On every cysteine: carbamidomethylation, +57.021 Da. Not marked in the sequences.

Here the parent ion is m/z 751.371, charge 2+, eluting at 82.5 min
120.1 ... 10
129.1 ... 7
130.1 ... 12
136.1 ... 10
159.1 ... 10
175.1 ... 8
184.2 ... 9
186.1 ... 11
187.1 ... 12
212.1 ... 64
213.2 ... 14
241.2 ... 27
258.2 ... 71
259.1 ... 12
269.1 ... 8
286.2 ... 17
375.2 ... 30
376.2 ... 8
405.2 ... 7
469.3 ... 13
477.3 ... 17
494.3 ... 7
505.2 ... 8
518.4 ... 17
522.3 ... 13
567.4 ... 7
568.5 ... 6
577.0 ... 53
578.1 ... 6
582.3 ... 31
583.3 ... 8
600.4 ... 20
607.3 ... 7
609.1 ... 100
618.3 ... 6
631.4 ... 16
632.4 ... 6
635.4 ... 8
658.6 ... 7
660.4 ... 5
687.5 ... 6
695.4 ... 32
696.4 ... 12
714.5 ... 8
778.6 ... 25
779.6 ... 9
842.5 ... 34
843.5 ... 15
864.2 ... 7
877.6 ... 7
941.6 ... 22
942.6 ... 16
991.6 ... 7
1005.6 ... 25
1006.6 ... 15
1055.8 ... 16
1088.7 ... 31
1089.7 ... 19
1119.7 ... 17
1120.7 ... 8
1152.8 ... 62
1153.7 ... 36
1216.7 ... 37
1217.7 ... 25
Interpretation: WVPNYFLLM(ox)M(ox)R
Estimated confidence: confident, 99%
Other candidates: none
Modified residues: oxidation on M9 and oxidation on M10 | Monoisotopic mass: 1500.7258 Da | Explained intensity: 42% | Cleavages seen: 9 of 10 | Source protein: Serine/threonine-protein kinase ROP18 (ROP18, Q2PAY2) | Residues: 348-358 | Observed mass: 1500.727 Da | Order not shown by the fragments: none
Assignments:
120.1 ... 10 "Imm-F"
129.1 ... 7 "unassigned"
130.1 ... 12 "unassigned"
136.1 ... 10 "Imm-Y"
159.1 ... 10 "unassigned"
175.1 ... 8 "y1"
184.2 ... 9 "unassigned"
186.1 ... 11 "unassigned"
187.1 ... 12 "unassigned"
212.1 ... 64 "unassigned"
213.2 ... 14 "unassigned"
241.2 ... 27 "unassigned"
258.2 ... 71 "a2"
259.1 ... 12 "unassigned"
269.1 ... 8 "unassigned"
286.2 ... 17 "b2"
375.2 ... 30 "unassigned"
376.2 ... 8 "unassigned"
405.2 ... 7 "unassigned"
469.3 ... 13 "y3"
477.3 ... 17 "unassigned"
494.3 ... 7 "unassigned"
505.2 ... 8 "unassigned"
518.4 ... 17 "unassigned"
522.3 ... 13 "unassigned"
567.4 ... 7 "unassigned"
568.5 ... 6 "unassigned"
577.0 ... 53 "unassigned"
578.1 ... 6 "unassigned"
582.3 ... 31 "y4"
583.3 ... 8 "y4 isotope"
600.4 ... 20 "unassigned"
607.3 ... 7 "unassigned"
609.1 ... 100 "y9²⁺"
618.3 ... 6 "unassigned"
631.4 ... 16 "unassigned"
632.4 ... 6 "unassigned"
635.4 ... 8 "unassigned"
658.6 ... 7 "y10²⁺"
660.4 ... 5 "b5"
687.5 ... 6 "unassigned"
695.4 ... 32 "y5"
696.4 ... 12 "y5 isotope"
714.5 ... 8 "unassigned"
778.6 ... 25 "unassigned"
779.6 ... 9 "unassigned"
842.5 ... 34 "y6"
843.5 ... 15 "y6 isotope"
864.2 ... 7 "unassigned"
877.6 ... 7 "unassigned"
941.6 ... 22 "unassigned"
942.6 ... 16 "unassigned"
991.6 ... 7 "unassigned"
1005.6 ... 25 "y7"
1006.6 ... 15 "y7 isotope"
1055.8 ... 16 "unassigned"
1088.7 ... 31 "unassigned"
1089.7 ... 19 "unassigned"
1119.7 ... 17 "y8"
1120.7 ... 8 "y8 isotope"
1152.8 ... 62 "unassigned"
1153.7 ... 36 "unassigned"
1216.7 ... 37 "y9"
1217.7 ... 25 "y9 isotope"

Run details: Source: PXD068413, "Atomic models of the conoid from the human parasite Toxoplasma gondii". The sample under study is from Toxoplasma gondii. Digestion protease: trypsin. Measurements were performed with Orbitrap Eclipse as the instrument. Fragment tolerance: 0.5 m/z.